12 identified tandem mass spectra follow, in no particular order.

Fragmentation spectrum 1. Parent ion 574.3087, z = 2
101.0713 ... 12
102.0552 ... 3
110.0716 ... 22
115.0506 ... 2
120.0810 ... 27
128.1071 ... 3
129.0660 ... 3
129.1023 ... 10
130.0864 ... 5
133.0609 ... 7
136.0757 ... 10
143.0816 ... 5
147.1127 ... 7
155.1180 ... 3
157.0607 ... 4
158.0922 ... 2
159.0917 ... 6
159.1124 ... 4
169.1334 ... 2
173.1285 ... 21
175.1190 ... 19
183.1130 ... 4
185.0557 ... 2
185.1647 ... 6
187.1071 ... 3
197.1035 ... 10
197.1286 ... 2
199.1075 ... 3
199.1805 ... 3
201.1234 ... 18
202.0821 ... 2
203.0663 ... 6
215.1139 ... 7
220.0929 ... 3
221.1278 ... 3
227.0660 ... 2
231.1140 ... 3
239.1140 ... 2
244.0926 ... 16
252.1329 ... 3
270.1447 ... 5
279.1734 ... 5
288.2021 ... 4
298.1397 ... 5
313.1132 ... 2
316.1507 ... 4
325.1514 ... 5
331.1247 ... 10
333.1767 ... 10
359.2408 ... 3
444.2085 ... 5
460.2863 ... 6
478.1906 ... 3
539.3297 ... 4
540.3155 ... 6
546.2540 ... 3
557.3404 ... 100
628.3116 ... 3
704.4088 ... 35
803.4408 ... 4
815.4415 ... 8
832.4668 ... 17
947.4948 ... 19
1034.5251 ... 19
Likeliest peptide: LSDQFPTAIR
Confidence in the match: secure
Calculated mass: 1146.6033 Da
Matched intensity: 70%
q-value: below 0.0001
Stretches of unproven order: none
What each peak is:
Q immonium	101.0713
F immonium	120.0810
y1-NH3	158.0922
a2	173.1285
y1	175.1190
b2-H2O	183.1130
internal SD-H2O	185.0557
internal PT	199.1075
b2	201.1234
internal SD	203.0663
internal DQ	244.0926
internal PTA-H2O	252.1329
internal PTA	270.1447
y5^2+	279.1734
y2	288.2021
b3-H2O	298.1397
internal SDQ-H2O	313.1132
b3	316.1507
internal SDQ	331.1247
y3	359.2408
b4	444.2085
y4	460.2863
internal SDQF	478.1906
y5-H2O	539.3297
y5-NH3	540.3155
y5	557.3404
y6	704.4088
y7-NH3	815.4415
y7	832.4668
y8	947.4948
y9	1034.5251

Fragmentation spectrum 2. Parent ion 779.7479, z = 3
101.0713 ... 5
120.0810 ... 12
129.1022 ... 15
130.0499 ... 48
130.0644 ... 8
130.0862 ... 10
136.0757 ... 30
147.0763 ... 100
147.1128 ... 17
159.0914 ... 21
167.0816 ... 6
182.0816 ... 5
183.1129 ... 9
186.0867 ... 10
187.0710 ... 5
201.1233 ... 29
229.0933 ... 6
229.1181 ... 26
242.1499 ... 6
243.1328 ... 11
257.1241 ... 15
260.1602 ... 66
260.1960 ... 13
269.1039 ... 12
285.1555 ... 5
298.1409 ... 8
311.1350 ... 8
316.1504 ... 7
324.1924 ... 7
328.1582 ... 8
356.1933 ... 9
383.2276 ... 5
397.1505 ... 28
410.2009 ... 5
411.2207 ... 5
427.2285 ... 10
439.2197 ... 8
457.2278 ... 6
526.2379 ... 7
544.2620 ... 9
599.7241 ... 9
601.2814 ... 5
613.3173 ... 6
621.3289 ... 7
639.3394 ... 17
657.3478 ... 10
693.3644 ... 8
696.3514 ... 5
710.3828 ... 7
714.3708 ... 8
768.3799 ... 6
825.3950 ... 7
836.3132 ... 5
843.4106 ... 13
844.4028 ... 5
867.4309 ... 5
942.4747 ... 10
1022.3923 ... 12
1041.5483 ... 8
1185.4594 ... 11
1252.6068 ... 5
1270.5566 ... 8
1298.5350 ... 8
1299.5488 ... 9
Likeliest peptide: EVLDSLGEVVNNPSVVANAAVLQ
Confidence in the match: probable
Calculated mass: 2336.2224 Da
Matched intensity: 59%
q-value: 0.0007
Stretches of unproven order: E1-V2, L3-D4, N11-V21
What each peak is:
Q immonium	101.0713
y1-NH3	130.0499
y1	147.0763
internal AN	186.0867
internal GE	187.0710
a2	201.1233
internal NN	229.0933
b2	229.1181
y2-H2O	242.1499
y2-NH3	243.1328
internal ANA	257.1241
y2	260.1602
internal VAN	285.1555
internal LDS-H2O	298.1409
internal LDS	316.1504
b3-H2O	324.1924
internal VANA	356.1933
internal PSVV	383.2276
internal VVNN	427.2285
b4-H2O	439.2197
b4	457.2278
b5	544.2620
b6-H2O	639.3394
b6	657.3478
b7-H2O	696.3514
b7	714.3708
b8-H2O	825.3950
b8	843.4106
b9	942.4747
b10	1041.5483
b12-NH3	1252.6068

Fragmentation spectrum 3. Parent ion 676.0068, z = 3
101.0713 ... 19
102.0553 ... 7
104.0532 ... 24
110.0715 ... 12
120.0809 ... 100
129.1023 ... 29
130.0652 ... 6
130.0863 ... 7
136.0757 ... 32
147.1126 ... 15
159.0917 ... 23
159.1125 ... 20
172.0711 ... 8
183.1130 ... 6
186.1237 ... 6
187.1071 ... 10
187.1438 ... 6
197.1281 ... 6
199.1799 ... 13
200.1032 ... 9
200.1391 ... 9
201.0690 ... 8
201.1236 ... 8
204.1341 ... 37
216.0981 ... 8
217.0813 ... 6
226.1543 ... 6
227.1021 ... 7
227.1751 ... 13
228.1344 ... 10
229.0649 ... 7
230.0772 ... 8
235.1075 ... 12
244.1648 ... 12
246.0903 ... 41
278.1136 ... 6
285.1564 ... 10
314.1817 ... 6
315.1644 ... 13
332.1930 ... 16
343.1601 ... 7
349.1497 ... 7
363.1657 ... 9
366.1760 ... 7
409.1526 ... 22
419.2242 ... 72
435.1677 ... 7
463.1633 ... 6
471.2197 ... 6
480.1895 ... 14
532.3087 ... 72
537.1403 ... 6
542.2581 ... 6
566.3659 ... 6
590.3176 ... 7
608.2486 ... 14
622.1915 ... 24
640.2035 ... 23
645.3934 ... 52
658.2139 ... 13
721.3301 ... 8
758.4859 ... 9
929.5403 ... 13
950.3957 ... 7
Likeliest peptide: MNYAQLNDFGNLIISQGK
Confidence in the match: secure
Calculated mass: 2024.9990 Da
Matched intensity: 78%
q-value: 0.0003
Stretches of unproven order: M1-N2, N7-D8, G10-L12
What each peak is:
Q immonium	101.0713
M immonium	104.0532
F immonium	120.0809
y1-H2O	129.1023
y1-NH3	130.0863
Y immonium	136.0757
y1	147.1126
internal GN	172.0711
internal IS-H2O	183.1130
y2-H2O	186.1237
y2-NH3	187.1071
internal LI-CO	199.1799
internal AQ	200.1032
internal LN-CO	200.1391
internal IS	201.1236
y2	204.1341
internal SQ	216.0981
internal LI	227.1751
internal LN	228.1344
b2-NH3	229.0649
internal ND	230.0772
internal YA	235.1075
b2	246.0903
internal NY	278.1136
internal GNL	285.1564
y3-H2O	314.1817
y3-NH3	315.1644
y3	332.1930
internal LND	343.1601
internal NYA	349.1497
internal YAQ	363.1657
b3	409.1526
y4	419.2242
b4-NH3	463.1633
internal QLND	471.2197
b4	480.1895
y5	532.3087
b5	608.2486
y6	645.3934
b6	721.3301
y9	929.5403
b8	950.3957

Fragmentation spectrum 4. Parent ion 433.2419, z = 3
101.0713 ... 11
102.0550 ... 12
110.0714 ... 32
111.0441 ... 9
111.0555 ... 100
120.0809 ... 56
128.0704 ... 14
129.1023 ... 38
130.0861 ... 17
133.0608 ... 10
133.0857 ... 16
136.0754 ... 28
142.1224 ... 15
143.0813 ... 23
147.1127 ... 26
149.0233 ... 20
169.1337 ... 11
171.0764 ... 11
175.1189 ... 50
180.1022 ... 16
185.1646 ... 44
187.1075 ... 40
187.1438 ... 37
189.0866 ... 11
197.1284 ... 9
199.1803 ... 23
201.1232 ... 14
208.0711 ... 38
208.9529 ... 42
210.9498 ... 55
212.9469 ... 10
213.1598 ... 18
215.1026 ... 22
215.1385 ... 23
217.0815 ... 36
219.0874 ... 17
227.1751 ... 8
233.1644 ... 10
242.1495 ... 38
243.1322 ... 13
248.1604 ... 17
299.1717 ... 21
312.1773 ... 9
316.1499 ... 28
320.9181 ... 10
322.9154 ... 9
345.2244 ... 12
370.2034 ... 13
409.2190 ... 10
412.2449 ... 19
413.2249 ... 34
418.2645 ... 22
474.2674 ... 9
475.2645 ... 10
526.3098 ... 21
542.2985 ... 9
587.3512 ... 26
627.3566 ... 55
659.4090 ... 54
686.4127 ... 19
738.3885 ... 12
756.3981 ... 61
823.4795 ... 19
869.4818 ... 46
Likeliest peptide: ITDVLETITHR
Confidence in the match: secure
Calculated mass: 1296.7038 Da
Matched intensity: 27%
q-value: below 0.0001
Stretches of unproven order: I1-T2, D3-V4
What each peak is:
E immonium	102.0550
H immonium	110.0714
y1	175.1189
a2	187.1438
b2-H2O	197.1284
b2	215.1385
y2	312.1773
internal TDV	316.1499
y3	413.2249
y4	526.3098
y5	627.3566
y6-H2O	738.3885
y6	756.3981
y7	869.4818

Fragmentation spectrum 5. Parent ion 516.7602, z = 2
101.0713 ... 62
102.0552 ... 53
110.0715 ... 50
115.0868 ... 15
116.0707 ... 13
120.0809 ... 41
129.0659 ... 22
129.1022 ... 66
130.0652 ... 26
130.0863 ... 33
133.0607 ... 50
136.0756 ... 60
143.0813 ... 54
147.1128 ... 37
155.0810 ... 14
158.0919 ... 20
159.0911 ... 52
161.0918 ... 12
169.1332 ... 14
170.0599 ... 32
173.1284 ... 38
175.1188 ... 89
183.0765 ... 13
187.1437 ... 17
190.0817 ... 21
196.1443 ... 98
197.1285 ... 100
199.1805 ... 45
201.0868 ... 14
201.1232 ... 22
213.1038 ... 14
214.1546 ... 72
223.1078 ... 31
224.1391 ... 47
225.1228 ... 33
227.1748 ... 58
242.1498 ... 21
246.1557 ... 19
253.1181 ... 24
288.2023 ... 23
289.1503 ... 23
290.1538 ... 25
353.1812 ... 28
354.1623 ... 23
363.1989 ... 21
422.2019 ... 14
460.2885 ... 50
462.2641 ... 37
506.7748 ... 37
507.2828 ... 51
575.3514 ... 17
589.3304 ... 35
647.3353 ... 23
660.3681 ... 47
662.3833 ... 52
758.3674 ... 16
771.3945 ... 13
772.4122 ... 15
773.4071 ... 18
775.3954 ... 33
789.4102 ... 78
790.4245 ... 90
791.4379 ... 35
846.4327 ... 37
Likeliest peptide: WAQTEELR
Confidence in the match: probable
Calculated mass: 1031.5036 Da
Matched intensity: 17%
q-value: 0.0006
Stretches of unproven order: T4-E6
What each peak is:
Q immonium	101.0713
E immonium	102.0552
y1-NH3	158.0919
W immonium	159.0911
y1	175.1188
y2	288.2023
y5	647.3353
y6-NH3	758.3674
y6	775.3954
y7	846.4327

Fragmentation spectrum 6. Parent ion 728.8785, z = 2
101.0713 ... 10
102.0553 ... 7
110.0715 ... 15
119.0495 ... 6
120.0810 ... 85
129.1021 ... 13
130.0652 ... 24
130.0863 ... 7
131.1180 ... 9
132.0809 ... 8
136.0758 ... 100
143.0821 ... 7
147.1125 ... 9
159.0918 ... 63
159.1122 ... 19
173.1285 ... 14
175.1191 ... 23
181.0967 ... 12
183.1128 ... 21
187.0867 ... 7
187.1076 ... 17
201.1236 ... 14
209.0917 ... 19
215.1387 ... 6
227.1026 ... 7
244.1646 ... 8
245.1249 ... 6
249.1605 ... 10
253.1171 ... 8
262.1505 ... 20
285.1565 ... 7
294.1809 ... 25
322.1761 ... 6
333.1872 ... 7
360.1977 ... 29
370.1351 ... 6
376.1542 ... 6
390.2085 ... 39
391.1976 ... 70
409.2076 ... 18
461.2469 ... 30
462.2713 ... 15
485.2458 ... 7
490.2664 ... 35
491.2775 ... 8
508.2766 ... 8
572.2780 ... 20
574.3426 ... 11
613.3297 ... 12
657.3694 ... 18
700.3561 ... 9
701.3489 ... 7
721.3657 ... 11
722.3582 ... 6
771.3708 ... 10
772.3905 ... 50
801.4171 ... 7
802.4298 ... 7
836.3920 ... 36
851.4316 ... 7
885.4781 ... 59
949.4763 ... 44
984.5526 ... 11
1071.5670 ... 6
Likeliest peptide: [-17.0265]-QPISVLDM[+15.9949]LAGASR
Confidence in the match: secure
Calculated mass: 1455.7392 Da
Matched intensity: 46%
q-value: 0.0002
Stretches of unproven order: Q1-P2, M8-L9
What each peak is:
Q immonium	101.0713
y1	175.1191
a2	181.0967
b2	209.0917
y2-NH3	245.1249
y2	262.1505
a3	294.1809
b3	322.1761
y3	333.1872
internal LDM[+15.9949]	376.1542
y4	390.2085
b4-H2O	391.1976
b4	409.2076
y5	461.2469
b5-H2O	490.2664
b5	508.2766
y7-CH4SO	657.3694
y7	721.3657
y8-CH4SO	772.3905
y8	836.3920
y9-CH4SO	885.4781
y9	949.4763
y10-CH4SO	984.5526

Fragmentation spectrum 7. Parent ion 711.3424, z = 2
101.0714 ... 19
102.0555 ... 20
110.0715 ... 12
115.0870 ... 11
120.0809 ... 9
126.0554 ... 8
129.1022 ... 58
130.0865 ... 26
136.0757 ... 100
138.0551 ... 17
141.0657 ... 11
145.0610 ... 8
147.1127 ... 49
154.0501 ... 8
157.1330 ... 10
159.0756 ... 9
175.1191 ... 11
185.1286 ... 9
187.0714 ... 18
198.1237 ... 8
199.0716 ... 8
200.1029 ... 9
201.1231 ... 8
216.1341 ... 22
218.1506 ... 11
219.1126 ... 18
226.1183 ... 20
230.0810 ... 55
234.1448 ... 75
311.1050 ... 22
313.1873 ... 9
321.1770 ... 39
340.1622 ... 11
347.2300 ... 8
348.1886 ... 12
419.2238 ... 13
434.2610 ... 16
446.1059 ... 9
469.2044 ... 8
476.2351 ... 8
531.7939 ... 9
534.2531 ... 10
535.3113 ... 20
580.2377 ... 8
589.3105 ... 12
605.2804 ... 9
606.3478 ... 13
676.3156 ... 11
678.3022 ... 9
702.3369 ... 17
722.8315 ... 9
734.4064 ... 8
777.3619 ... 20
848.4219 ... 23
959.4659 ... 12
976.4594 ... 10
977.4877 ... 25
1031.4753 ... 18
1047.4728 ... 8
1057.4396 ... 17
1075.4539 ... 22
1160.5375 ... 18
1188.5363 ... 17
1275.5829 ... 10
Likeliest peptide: EDDLDRETTISK
Confidence in the match: probable
Calculated mass: 1420.6682 Da
Matched intensity: 34%
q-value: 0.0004
Stretches of unproven order: E1-D2, L4-T9
What each peak is:
a1	102.0555
y1-H2O	129.1022
y1-NH3	130.0865
y1	147.1127
y2-H2O	216.1341
y2	234.1448
y3	347.2300
y9^2+	531.7939
y10^2+	589.3105
precursor-H2O^2+	702.3369
b9-H2O	1057.4396
b9	1075.4539
a10	1160.5375
b10	1188.5363
b11	1275.5829

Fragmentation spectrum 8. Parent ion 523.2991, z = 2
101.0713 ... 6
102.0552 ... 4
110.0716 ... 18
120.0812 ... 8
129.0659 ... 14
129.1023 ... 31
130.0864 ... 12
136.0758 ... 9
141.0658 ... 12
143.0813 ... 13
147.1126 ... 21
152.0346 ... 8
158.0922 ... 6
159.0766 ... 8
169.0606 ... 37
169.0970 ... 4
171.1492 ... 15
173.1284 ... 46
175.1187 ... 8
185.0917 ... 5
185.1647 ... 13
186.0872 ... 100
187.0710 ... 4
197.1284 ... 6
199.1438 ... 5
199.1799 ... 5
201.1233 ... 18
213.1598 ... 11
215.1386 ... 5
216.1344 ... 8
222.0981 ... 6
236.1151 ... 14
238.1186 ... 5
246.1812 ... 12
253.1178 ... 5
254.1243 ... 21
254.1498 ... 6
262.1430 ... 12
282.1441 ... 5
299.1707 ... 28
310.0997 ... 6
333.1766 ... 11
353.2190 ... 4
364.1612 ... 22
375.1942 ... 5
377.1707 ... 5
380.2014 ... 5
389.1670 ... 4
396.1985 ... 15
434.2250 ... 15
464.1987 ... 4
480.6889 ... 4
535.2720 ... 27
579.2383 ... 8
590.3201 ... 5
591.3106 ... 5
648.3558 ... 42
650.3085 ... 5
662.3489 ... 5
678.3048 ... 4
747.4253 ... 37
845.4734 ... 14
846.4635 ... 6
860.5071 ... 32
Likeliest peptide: GQLVITTADK
Confidence in the match: secure
Calculated mass: 1044.5815 Da
Matched intensity: 55%
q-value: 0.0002
Stretches of unproven order: G1-Q2
What each peak is:
Q immonium	101.0713
y1-H2O	129.1023
y1-NH3	130.0864
y1	147.1126
a2	158.0922
internal AD-CO	159.0766
b2-NH3	169.0606
internal LV-CO	185.1647
b2	186.0872
internal AD	187.0710
internal IT-H2O	197.1284
internal LV	213.1598
internal IT	215.1386
y2	262.1430
b3-NH3	282.1441
b3	299.1707
y3	333.1766
internal TTAD	389.1670
y4	434.2250
y5	535.2720
y6	648.3558
y7	747.4253
y8	860.5071

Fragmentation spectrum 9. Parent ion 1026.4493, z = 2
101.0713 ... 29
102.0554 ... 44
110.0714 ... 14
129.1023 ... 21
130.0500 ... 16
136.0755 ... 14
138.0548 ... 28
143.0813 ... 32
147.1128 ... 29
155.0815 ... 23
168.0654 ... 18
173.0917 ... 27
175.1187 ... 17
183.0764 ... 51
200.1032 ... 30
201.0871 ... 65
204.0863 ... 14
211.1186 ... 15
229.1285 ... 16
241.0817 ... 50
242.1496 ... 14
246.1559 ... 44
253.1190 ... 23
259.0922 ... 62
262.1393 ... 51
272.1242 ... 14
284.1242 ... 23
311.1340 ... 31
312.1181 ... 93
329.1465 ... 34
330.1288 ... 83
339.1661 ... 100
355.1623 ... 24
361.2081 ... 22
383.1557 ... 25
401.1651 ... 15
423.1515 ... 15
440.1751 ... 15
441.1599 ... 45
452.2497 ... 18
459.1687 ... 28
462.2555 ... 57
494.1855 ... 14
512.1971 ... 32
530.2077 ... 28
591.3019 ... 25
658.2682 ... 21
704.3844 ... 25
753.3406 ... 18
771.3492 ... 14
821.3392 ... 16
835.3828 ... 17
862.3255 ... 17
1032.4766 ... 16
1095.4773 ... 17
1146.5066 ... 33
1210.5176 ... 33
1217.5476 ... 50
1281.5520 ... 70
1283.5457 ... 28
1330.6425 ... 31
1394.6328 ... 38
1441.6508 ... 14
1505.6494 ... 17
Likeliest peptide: EAEEAQLADDEM[+15.9949]LETVDK
Confidence in the match: secure
Calculated mass: 2050.8889 Da
Matched intensity: 65%
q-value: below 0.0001
Stretches of unproven order: E1-A2, D10-M12
What each peak is:
Q immonium	101.0713
a1	102.0554
y1-H2O	129.1023
y1	147.1128
a2	173.0917
b2-H2O	183.0764
internal AQ	200.1032
b2	201.0871
internal EE-H2O	241.0817
internal QL	242.1496
internal EE	259.0922
y2	262.1393
internal EAQ-H2O	311.1340
b3-H2O	312.1181
internal EAQ	329.1465
b3	330.1288
y3	361.2081
internal AEEA	401.1651
b4-H2O	441.1599
b4	459.1687
y4	462.2555
b5-H2O	512.1971
b5	530.2077
y5	591.3019
b6	658.2682
y6	704.3844
b7-H2O	753.3406
b7	771.3492
y9	1095.4773
y10	1210.5176
y11-CH4SO	1217.5476
y11	1281.5520
y12-CH4SO	1330.6425
y12	1394.6328

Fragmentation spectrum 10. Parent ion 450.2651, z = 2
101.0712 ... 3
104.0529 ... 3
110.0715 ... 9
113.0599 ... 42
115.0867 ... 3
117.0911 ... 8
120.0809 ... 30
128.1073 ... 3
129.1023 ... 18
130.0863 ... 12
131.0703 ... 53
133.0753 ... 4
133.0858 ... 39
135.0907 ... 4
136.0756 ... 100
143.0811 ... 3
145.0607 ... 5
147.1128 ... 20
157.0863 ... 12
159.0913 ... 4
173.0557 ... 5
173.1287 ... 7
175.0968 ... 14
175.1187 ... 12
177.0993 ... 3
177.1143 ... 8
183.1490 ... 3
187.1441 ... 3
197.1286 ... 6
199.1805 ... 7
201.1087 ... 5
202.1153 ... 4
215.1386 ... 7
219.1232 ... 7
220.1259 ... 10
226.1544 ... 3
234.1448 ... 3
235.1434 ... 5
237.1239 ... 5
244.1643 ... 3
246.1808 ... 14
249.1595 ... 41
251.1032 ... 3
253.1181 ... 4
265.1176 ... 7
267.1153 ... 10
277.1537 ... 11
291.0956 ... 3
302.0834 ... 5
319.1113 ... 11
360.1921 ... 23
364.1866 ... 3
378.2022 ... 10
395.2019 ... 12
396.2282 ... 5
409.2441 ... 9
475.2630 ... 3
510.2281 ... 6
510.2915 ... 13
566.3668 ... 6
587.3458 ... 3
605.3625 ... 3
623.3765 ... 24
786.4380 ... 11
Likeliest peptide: LYLTYVK
Confidence in the match: secure
Calculated mass: 898.5164 Da
Matched intensity: 42%
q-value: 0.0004
Stretches of unproven order: none
What each peak is:
y1-H2O	129.1023
y1-NH3	130.0863
Y immonium	136.0756
y1	147.1128
y2	246.1808
a2	249.1595
b2	277.1537
internal YLT-H2O	360.1921
internal TYV	364.1866
internal YLT	378.2022
y3	409.2441
y4	510.2915
y5-H2O	605.3625
y5	623.3765
y6	786.4380

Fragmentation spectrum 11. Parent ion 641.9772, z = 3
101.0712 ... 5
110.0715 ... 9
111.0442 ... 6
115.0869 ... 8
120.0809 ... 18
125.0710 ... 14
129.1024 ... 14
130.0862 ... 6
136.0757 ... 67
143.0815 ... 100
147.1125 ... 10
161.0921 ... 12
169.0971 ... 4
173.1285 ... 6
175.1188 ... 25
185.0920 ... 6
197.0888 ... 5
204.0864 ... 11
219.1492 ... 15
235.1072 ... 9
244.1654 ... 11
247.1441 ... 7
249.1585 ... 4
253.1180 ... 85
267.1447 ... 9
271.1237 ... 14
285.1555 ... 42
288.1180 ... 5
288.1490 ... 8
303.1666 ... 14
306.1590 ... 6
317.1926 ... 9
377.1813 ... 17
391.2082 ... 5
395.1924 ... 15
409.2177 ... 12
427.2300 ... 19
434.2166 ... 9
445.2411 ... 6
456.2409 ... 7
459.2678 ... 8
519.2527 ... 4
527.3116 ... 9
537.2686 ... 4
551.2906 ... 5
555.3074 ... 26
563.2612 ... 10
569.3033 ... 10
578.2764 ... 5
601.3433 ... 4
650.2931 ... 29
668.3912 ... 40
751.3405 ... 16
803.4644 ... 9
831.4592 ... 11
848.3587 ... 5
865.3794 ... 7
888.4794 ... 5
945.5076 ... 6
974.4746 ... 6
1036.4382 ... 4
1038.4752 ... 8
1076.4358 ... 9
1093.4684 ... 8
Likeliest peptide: MRPAVLYGGNNTSEQMR
Confidence in the match: secure
Calculated mass: 1922.9091 Da
Matched intensity: 36%
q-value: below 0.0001
Stretches of unproven order: M1-R2, P3-A4, G9-N10
What each peak is:
Q immonium	101.0712
Y immonium	136.0757
y1	175.1188
b2-NH3	271.1237
b2	288.1490
y2	306.1590
y3	434.2166
b4	456.2409
a5	527.3116
b5	555.3074
y4	563.2612
y5	650.2931
b6	668.3912
y6	751.3405
a7	803.4644
b7	831.4592
y7-NH3	848.3587
y7	865.3794
b8	888.4794
y9	1036.4382
y10-NH3	1076.4358
y10	1093.4684

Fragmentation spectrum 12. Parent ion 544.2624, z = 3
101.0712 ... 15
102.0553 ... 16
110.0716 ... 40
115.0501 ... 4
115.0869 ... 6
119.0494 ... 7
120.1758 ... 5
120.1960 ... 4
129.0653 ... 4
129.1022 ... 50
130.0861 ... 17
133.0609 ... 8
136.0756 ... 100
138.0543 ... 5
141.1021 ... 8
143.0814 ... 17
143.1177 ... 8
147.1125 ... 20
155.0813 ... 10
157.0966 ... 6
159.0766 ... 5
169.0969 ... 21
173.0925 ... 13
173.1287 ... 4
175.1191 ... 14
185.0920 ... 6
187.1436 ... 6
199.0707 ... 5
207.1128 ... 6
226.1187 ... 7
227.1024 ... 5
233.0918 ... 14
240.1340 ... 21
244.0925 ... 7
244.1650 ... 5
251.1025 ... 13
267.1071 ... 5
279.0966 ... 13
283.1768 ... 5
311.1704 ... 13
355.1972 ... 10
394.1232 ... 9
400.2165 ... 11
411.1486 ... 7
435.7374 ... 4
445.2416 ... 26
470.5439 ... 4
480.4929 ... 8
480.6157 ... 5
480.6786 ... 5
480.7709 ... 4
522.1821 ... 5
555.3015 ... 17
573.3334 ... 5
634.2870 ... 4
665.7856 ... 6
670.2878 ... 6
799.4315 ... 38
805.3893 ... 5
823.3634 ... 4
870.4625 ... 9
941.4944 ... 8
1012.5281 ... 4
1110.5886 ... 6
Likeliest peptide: YDDQPAAAPEKPSNK
Confidence in the match: secure
Calculated mass: 1629.7635 Da
Matched intensity: 57%
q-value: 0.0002
Stretches of unproven order: Y1-D2, P9-E10, P12-N14
What each peak is:
Q immonium	101.0712
E immonium	102.0553
y1-H2O	129.1022
y1-NH3	130.0861
Y immonium	136.0756
y1	147.1125
internal PAA	240.1340
a2	251.1025
b2	279.0966
internal PAAA	311.1704
internal PEK	355.1972
b3	394.1232
y7^2+	400.2165
y8^2+	435.7374
y4	445.2416
b4	522.1821
y11^2+	555.3015
y5	573.3334
y7	799.4315
y8	870.4625
y9	941.4944
y10	1012.5281

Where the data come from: Sample from Drosophila melanogaster. The protease used was trypsin. Instrument = Q Exactive; fragmentation = HCD.